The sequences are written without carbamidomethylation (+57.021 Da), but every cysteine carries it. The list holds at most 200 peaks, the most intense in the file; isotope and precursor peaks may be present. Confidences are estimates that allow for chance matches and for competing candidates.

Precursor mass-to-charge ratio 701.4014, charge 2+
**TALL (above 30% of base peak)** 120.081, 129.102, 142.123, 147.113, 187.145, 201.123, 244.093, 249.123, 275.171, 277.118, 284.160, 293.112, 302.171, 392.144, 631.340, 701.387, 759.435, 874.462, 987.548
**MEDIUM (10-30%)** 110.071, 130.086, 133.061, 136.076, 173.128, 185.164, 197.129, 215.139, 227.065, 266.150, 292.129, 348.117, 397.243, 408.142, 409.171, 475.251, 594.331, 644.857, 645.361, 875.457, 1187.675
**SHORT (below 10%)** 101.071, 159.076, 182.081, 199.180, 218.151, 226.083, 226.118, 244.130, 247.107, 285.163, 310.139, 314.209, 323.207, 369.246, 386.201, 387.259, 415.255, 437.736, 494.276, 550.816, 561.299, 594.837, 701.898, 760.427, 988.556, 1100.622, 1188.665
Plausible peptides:
1. ITSLIDKGVAEGAK | 99%
Molecular formula: C61H108N16O21; Precursor mass error: +0.5 ppm; Explained intensity: 54%; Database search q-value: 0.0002; Residues the ladder does not order: G8-V9, A10-E11
Fragment ions: 129.102 = y1-H2O | 130.086 = y1-NH3 | 147.113 = y1 | 187.145 = a2 | 197.129 = b2-H2O | 201.123 = y2-NH3 | 215.139 = b2 | 218.151 = y2 | 244.130 = int DK | 275.171 = y3 | 284.160 = b3-H2O | 285.163 = b3-H2O isotope | 302.171 = b3 | 314.209 = int SLI | 386.201 = y4-H2O | 387.259 = a4 | 397.243 = b4-H2O | 415.255 = b4 | 437.736 = y9^2 | 475.251 = y5 | 494.276 = y10^2 | 550.816 = y11^2 | 594.331 = y12^2 | 594.837 = y12^2 isotope | 631.340 = y7 | 644.857 = y13^2 | 759.435 = y8 | 874.462 = y9 | 987.548 = y10 | 988.556 = y10 isotope | 1100.622 = y11

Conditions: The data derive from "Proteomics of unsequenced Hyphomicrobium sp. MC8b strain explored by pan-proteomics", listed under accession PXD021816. The sample analysed here came from Hyphomicrobium sp. MC8b. The enzyme used for digestion was trypsin. Instrument | Q Exactive HF.